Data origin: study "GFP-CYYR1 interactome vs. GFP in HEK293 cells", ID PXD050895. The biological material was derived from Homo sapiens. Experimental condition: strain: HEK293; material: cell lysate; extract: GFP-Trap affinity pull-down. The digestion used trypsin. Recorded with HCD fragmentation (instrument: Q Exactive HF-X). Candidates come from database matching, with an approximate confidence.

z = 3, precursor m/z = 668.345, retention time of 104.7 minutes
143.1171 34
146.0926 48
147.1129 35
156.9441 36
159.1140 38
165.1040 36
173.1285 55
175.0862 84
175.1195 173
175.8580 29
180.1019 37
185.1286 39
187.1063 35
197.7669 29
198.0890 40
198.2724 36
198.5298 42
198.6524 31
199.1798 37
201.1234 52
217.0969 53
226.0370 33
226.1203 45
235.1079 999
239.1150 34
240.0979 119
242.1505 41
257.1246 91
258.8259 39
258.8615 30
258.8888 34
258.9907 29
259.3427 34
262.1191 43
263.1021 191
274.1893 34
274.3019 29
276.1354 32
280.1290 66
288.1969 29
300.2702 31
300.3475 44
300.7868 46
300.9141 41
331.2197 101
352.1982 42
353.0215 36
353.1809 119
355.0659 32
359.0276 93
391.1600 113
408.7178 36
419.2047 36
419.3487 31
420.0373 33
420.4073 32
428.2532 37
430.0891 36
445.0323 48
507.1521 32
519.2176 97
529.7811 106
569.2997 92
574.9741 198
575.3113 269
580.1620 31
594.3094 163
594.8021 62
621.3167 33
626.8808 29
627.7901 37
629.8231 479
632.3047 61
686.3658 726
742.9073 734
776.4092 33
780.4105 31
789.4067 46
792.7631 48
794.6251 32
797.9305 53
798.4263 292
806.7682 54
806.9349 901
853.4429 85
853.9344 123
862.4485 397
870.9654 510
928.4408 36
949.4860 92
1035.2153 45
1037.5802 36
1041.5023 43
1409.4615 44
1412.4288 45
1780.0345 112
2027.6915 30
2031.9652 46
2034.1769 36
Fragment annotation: 175.12 y1, 331.22 y2, 408.72 y6(2+), 529.78 y8(2+), 594.31 y9(2+), 629.82 y10(2+), 686.37 y11(2+), 742.91 y12(2+), 806.93 y13(2+), 870.97 y14(2+), 263.10 b2, 391.16 b3, 519.22 b4, 632.30 b5, 621.32 y10-NH3(2+), 797.93 y13-H2O(2+), 862.45 y14-NH3(2+), 928.44 b8-NH3, 235.11 a2, 185.13 int(LA), 242.15 int(QL), 257.12 int(QQ), 276.14 int(FQ)
Proposed peptide: DFQQLLAELEQEVERR (secure, 99%)
Mods: none
Molecular formula: C86H139N25O30
Theoretical neutral mass: 2002.0120 Da
Intensity explained: 60%
From protein: 2-oxoglutarate and iron-dependent oxygenase domain-containing protein 2 (OGFOD2, Q6N063)
Location: 56-71
Species: Homo sapiens
Order not fixed by the main ion series: D1-F2, L9-E10, Q11-E14